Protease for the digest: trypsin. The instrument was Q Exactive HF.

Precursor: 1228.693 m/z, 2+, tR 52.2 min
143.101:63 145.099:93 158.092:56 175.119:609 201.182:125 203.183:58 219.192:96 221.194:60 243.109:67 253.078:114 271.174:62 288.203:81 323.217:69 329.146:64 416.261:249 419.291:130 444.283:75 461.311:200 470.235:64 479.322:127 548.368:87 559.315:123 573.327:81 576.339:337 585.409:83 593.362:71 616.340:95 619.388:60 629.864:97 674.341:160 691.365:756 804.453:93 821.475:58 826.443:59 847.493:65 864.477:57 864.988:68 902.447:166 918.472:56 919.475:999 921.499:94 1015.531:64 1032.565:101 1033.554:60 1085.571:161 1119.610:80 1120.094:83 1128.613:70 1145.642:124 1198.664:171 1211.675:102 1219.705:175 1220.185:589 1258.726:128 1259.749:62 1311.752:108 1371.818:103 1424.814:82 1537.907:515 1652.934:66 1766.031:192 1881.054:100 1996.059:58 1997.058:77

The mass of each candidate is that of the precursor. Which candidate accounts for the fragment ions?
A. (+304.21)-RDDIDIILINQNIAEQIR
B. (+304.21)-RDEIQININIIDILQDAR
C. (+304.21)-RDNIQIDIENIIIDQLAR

A, peptide (+304.21)-RDDIDIILINQNIAEQIR. The b and y ions that match come to 23 for A, 5 for B and 5 for C.

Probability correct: 0.99
Peak identities: 175.119 is y1 | 288.203 is y2 | 416.261 is y3 | 616.340 is y5 | 1085.571 is y9 | 1198.664 is y10 | 1311.752 is y11 | 1424.814 is y12 | 1537.907 is y13 | 1652.934 is y14 | 1766.031 is y15 | 1881.054 is y16 | 1996.059 is y17 | 461.311 is b1 | 576.339 is b2 | 691.365 is b3 | 804.453 is b4 | 919.475 is b5 | 1032.565 is b6 | 1145.642 is b7 | 1258.726 is b8 | 1371.818 is b9 | 864.477 is b12 2+ | 158.092 is y1-NH3 | 271.174 is y2-NH3 | 826.443 is y7-NH3 | 559.315 is b2-NH3 | 674.341 is b3-NH3 | 902.447 is b5-NH3 | 1015.531 is b6-NH3 | 1128.613 is b7-NH3 | 1219.705 is prec-H2O 2+ | 1220.185 is prec-NH3 2+ | 243.109 is int. NQ | 329.146 is int. AEQ | 470.235 is int. INQN | 1997.058 is y17 13C